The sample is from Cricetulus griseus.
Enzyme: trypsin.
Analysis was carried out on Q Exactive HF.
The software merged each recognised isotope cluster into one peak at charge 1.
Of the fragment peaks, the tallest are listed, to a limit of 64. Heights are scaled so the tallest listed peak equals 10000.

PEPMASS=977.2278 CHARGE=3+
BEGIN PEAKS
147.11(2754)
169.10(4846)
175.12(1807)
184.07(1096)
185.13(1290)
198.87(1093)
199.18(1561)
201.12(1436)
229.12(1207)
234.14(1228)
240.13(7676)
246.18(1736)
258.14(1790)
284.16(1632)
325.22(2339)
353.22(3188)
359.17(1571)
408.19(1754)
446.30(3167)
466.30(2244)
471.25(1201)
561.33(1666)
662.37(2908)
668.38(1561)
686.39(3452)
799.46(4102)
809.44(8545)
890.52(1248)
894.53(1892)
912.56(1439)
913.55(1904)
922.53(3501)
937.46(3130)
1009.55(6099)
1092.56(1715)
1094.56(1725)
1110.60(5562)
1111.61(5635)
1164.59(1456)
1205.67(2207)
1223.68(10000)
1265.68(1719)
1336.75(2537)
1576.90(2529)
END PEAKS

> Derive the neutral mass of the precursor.
That works out to 2928.662 Da: (m/z − 1.00728) × 3.

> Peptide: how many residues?
Residue count: 29.

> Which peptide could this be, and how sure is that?
LAMLSGILLGNGTLPAAILTSLFTDSLVK
ID confidence: 0.99
Other candidates: none

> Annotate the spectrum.
mz,ion
147.11,y1+
169.10,internal PA
185.13,b2+
201.12,internal LS
240.13,internal PAA
246.18,y2+
258.14,internal LSG
353.22,internal LPAA
446.30,y4+
466.30,internal PAAIL
561.33,y5+
662.37,y6+
668.38,b7-H2O+
686.39,b7+
799.46,b8+
809.44,y7+
894.53,b9-H2O+
912.56,b9+
922.53,y8+
1009.55,y9+
1110.60,y10+
1205.67,y11-H2O+
1223.68,y11+
1336.75,y12+
1576.90,b17-NH3+

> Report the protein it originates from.
eIF5-mimic protein 1 (Bzw2, A0A3L7HHZ8), residues 151 to 179; number of other genes with the same peptide: 1.

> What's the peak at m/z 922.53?
The ion at m/z 922.53 is y8+, corresponding to the last 8 residues (LFTDSLVK), charge 1+.

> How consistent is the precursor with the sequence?
Calculated m/z 977.2276 implies an error of +0.2 ppm.

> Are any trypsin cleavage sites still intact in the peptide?
Count: 0.